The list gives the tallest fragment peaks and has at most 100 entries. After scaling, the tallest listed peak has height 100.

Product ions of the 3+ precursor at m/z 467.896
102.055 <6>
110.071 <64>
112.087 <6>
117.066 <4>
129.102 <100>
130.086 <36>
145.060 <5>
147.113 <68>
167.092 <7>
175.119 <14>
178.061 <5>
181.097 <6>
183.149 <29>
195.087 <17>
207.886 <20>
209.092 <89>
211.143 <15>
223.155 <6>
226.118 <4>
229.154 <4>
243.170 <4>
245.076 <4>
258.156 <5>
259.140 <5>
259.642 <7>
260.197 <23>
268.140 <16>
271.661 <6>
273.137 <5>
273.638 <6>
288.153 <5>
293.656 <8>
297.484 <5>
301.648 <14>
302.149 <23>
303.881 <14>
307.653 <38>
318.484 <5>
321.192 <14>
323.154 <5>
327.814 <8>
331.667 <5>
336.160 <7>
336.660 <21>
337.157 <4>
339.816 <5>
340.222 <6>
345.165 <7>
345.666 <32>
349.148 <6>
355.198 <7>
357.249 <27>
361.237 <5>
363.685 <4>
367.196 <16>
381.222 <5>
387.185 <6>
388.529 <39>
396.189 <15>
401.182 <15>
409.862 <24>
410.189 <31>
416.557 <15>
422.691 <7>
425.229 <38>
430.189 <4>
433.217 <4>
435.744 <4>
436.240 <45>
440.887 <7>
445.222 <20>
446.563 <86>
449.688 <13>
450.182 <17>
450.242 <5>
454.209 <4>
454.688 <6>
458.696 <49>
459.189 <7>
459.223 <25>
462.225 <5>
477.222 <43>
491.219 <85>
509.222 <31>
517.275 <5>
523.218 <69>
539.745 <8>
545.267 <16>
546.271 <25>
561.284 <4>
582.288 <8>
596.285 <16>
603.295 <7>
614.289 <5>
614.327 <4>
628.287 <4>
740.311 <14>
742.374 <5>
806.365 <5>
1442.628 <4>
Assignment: RRGEDM(ox)M(ox)HPLK (confident)
Formula: C56H96N20O18S2
Share of listed intensity explained: 32%
Backbone bonds with an ion: 5 of 10
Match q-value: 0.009
Protein's organism: Homo sapiens
Precursor neutral mass: 1400.666 Da
Ions assigned: immonium E (102.055), immonium H (110.071), immonium R-17 (112.087), y1-18 (129.102), y1-17 (130.086), y1 (147.113), y2-17 (243.170), y2 (260.197), b5^2+ (307.653), y3-17 (340.222), y3 (357.249), precursor-64^3+ (446.563), b7^2+ (454.688), b8^2+ (523.218), b5-18 (596.285), b10^2+ (628.287)

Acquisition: In terms of species, the sample is from Homo sapiens. Conditions of this sample: material: right atrium biopsy; clinical group: mitral valve regurgitation; fraction: 10. Protease used: trypsin. These are HCD spectra acquired on Q Exactive.